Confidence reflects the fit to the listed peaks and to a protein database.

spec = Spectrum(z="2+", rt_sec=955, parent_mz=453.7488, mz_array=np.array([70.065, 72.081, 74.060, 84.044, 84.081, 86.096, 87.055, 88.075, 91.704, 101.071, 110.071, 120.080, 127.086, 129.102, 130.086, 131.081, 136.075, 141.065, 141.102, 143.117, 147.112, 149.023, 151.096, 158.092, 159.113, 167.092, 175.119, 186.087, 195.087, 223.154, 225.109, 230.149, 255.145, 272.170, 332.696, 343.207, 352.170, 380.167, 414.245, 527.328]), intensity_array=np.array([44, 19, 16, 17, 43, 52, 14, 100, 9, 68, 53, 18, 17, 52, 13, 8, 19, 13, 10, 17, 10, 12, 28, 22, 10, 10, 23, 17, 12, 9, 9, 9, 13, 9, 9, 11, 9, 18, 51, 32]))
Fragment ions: {"175.119": "y1 +R", "272.170": "y2 +P", "343.207": "y3 +A", "414.245": "y4 +A", "527.328": "y5 +I", "332.696": "y6²⁺ +H", "186.087": "b2 +(+57.02)-AG", "380.167": "b4 +GH", "255.145": "y2-NH3", "101.071": "a1", "158.092": "a2", "352.170": "a4", "167.092": "int GH-CO", "195.087": "int GH", "70.065": "immonium P", "86.096": "immonium L/I", "110.071": "immonium H"}
Peptide call: (+57.02)-AGGHIAAPR, fair

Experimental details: Protease for the digest: trypsin. These are HCD spectra.